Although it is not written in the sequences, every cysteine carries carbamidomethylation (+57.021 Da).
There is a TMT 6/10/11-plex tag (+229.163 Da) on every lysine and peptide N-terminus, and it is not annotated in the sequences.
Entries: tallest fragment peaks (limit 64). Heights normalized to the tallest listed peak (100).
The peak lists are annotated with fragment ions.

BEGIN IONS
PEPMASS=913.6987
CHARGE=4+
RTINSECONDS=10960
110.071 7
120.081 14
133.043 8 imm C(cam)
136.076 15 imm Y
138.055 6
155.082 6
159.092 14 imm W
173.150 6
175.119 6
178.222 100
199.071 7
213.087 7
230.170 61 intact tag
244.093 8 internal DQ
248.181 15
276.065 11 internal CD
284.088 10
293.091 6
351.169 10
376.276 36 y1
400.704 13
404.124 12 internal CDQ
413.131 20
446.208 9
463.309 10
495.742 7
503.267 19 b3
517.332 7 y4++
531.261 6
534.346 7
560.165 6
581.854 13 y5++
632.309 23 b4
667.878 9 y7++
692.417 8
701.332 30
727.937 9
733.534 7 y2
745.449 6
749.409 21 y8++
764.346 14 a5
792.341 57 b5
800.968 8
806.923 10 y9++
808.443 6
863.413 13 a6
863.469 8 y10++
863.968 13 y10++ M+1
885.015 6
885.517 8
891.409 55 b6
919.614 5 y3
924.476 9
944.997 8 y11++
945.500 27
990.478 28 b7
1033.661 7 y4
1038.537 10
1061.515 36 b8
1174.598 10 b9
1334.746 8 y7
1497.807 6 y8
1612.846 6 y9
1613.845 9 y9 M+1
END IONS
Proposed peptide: SADECVVALCDQWYLDYGDENWKK
Probability: 99%
Other candidates: none found
Modified residues: only the fixed ones
Elemental formula: C154[13C]12H246N35[15N]3O50S2
Calculated monoisotopic mass: 3650.7630 Da
Matched intensity: 58%
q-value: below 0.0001
Taxon: Mus musculus
Order taken from the database: S1-D3, C10-W13, G18-D19

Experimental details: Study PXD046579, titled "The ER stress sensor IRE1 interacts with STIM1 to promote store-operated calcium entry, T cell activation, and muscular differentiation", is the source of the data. Sample origin: Mus musculus. Sample details: strain: mouse embryonic fibroblasts; material: cells; medium: 25 mM glucose medium; extract: Fe-NTA phosphopeptide enrichment; mixed genotypes: IRE1 knockout and IRE1 knockout with IRE1-HA re-expression. Proteins were digested with trypsin. Acquisition details: instrument Orbitrap Fusion Lumos, fragmentation HCD.